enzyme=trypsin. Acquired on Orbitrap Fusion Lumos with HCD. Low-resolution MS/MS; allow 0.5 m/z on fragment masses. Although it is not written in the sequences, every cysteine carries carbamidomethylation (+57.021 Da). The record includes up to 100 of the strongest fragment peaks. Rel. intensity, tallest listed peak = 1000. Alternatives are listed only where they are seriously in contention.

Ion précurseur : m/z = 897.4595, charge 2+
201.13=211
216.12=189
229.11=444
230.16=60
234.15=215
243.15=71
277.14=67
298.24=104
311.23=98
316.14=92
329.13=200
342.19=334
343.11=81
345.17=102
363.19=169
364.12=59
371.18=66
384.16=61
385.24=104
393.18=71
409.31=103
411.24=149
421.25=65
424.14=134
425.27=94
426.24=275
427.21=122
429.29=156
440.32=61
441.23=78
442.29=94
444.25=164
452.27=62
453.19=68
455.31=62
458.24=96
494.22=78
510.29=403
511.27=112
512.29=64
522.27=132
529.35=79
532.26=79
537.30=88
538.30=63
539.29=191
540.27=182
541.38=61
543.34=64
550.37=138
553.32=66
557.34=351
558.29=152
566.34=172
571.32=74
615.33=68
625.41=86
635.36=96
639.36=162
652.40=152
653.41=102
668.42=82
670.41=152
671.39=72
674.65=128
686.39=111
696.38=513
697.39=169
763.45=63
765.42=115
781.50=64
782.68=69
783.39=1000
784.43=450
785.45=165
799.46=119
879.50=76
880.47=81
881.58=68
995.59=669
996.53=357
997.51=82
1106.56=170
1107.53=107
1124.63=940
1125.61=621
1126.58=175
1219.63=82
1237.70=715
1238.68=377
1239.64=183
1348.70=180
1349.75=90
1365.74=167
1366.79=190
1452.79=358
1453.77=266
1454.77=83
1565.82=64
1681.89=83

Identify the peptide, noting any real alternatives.
IDLSQLEVLSGEFESK [99%]

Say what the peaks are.
234.15: y2
363.19: y3
510.29: y4
639.36: y5
696.38: y6
783.39: y7
995.59: y9
1124.63: y10
1237.70: y11
1365.74: y12
1452.79: y13
1565.82: y14
229.11: b2
342.19: b3
429.29: b4
557.34: b5
670.41: b6
799.46: b7
216.12: y2-H2O
345.17: y3-H2O
765.42: y7-H2O
879.50: y8-NH3
1106.56: y10-H2O
1219.63: y11-H2O
1348.70: y12-NH3
411.24: b4-H2O
539.29: b5-H2O
652.40: b6-H2O
781.50: b7-H2O
880.47: b8-H2O
201.13: a2
529.35: a5
364.12: y3 isotope
511.27: y4 isotope
558.29: b5 isotope
671.39: b6 isotope
697.39: y6 isotope
784.43: y7 isotope
996.53: y9 isotope
1125.61: y10 isotope
1238.68: y11 isotope
1349.75: y12-NH3 isotope
1453.77: y13 isotope

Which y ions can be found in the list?
y2, y3, y4, y5, y6, y7, y9, y10, y11, y12, y13 and y14.